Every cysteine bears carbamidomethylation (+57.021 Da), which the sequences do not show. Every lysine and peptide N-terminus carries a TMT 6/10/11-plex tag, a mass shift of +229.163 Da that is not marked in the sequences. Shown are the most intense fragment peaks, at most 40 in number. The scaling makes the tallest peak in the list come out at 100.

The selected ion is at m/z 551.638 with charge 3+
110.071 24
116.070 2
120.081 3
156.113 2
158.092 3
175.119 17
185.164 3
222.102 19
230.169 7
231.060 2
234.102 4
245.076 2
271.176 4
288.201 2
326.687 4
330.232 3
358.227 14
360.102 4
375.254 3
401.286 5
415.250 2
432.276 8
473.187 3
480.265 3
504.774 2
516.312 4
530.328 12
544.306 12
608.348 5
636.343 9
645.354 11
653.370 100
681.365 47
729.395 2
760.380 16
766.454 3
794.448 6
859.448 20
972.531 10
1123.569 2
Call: QWHLVDDELLR
Probability: 0.99
Not ruled out: -
Mods: only the fixed ones
Monoisotopic mass: 1651.8885 Da
Protein: 1,4-alpha-glucan branching enzyme (NEMVEDRAFT_v1g165393, A7S1S6)
Species: Nematostella vectensis
Order not shown by the fragments: none
Fragment matches:
110.071 24 imm H
116.070 2 none
120.081 3 none
156.113 2 none
158.092 3 y1-NH3
175.119 17 y1
185.164 3 none
222.102 19 none
230.169 7 cleaved tag
231.060 2 internal DD
234.102 4 none
245.076 2 internal DE
271.176 4 y2-NH3
288.201 2 y2
326.687 4 none
330.232 3 a1
358.227 14 b1
360.102 4 internal DDE
375.254 3 none
401.286 5 y3
415.250 2 none
432.276 8 none
473.187 3 internal DDEL
480.265 3 none
504.774 2 b6^2
516.312 4 a2
530.328 12 y4
544.306 12 b2
608.348 5 none
636.343 9 none
645.354 11 y5
653.370 100 a3
681.365 47 b3
729.395 2 none
760.380 16 y6
766.454 3 a4
794.448 6 b4
859.448 20 y7
972.531 10 y8
1123.569 2 b7

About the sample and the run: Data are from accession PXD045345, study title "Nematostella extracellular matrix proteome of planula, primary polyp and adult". The biological source of the sample is Nematostella vectensis. The digesting enzyme was trypsin. The data come from Q Exactive.